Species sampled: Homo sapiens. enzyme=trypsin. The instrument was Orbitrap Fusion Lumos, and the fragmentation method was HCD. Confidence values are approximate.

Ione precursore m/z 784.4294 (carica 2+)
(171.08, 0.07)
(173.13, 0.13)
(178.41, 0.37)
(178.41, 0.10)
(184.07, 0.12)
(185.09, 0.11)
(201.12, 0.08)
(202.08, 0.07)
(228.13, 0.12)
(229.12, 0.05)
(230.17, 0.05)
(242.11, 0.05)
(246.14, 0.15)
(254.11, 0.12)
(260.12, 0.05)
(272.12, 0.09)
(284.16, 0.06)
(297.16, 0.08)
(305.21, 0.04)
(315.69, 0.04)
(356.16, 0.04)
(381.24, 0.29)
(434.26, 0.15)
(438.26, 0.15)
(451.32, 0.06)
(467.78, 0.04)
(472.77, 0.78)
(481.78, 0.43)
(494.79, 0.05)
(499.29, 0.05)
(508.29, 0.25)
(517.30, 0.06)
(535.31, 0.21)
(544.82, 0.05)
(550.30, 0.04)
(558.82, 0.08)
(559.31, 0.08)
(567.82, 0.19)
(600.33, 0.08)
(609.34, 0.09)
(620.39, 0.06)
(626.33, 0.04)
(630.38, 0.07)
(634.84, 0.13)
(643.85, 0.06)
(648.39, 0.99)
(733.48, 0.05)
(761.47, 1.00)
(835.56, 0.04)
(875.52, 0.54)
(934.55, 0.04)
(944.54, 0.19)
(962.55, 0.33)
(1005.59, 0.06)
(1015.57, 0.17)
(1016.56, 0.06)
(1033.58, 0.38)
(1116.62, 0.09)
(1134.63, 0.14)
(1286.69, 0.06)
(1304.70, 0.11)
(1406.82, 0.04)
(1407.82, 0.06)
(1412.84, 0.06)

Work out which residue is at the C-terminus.
Asparagine (N).

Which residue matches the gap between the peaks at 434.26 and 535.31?
The gap is 101.05, which matches threonine (T), residue mass 101.05.

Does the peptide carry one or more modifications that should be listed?
Yes, specifically a TMTpro tag on the N-terminus.

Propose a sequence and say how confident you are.
[TMTpro]-ETLLNSATTSLN [firm, 99%]

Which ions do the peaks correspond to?
m/z 173.13: internal SL-CO
m/z 184.07: internal NS-H2O
m/z 201.12: internal SL
m/z 202.08: internal NS
m/z 228.13: y2-H2O
m/z 229.12: y2-NH3
m/z 242.11: internal SAT-H2O
m/z 246.14: y2
m/z 260.12: internal SAT
m/z 305.21: intact tag
m/z 434.26: b1
m/z 517.30: b2-H2O
m/z 535.31: b2
m/z 620.39: a3
m/z 630.38: b3-H2O
m/z 648.39: b3
m/z 733.48: a4
m/z 761.47: b4
m/z 875.52: b5
m/z 934.55: a6
m/z 944.54: b6-H2O
m/z 962.55: b6
m/z 1005.59: a7
m/z 1015.57: b7-H2O
m/z 1016.56: b7-NH3
m/z 1033.58: b7
m/z 1116.62: b8-H2O
m/z 1134.63: b8
m/z 1304.70: b10-H2O

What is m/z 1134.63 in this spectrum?
Identity of m/z 1134.63: b8 - the first 8 residues (ETLLNSAT), charge 1+.